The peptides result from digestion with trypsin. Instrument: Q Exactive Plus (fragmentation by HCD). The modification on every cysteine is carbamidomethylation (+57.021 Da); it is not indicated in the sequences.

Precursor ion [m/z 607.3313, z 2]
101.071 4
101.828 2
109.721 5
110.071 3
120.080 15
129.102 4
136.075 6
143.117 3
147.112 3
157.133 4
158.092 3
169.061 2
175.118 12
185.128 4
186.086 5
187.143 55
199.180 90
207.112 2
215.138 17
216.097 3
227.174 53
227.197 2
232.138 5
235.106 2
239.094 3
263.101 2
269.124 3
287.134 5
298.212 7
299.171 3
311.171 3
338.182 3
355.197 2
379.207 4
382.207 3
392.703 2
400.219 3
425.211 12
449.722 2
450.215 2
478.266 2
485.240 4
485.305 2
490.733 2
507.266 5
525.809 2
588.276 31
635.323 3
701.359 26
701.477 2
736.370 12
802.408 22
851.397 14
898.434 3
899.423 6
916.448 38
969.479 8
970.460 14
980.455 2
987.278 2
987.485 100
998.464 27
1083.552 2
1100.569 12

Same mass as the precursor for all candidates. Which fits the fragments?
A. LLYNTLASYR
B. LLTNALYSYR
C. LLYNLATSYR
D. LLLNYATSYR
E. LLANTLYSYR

Candidate E. Count the b and y ions that match: 6 for A, 8 for B, 6 for C, 6 for D and 11 for E.

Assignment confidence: 0.99
Assignments: y1 +R = 175.118 | y2 +Y = 338.182 | y3 +S = 425.211 | y4 +Y = 588.276 | y5 +L = 701.359 | y6 +T = 802.408 | y7 +N = 916.448 | y8 +A = 987.485 | y9 +L = 1100.569 | b2 +LL = 227.174 | b3 +A = 298.212 | y1-NH3 = 158.092 | y6-H2O^2 = 392.703 | y7-H2O = 898.434 | y7-NH3 = 899.423 | y7-H2O^2 = 449.722 | y7-NH3^2 = 450.215 | y8-H2O = 969.479 | y8-NH3 = 970.460 | y8-H2O^2 = 485.240 | y9-NH3 = 1083.552 | a2 = 199.180 | internal-LA-CO = 157.133 | internal-LA = 185.128 | internal-AN = 186.086 | internal-TL-CO = 187.143 | internal-TL = 215.138 | internal-NT = 216.097 | internal-ANT-H2O = 269.124 | internal-ANT = 287.134 | internal-LAN = 299.171 | internal-LANT = 400.219 | Y immonium = 136.075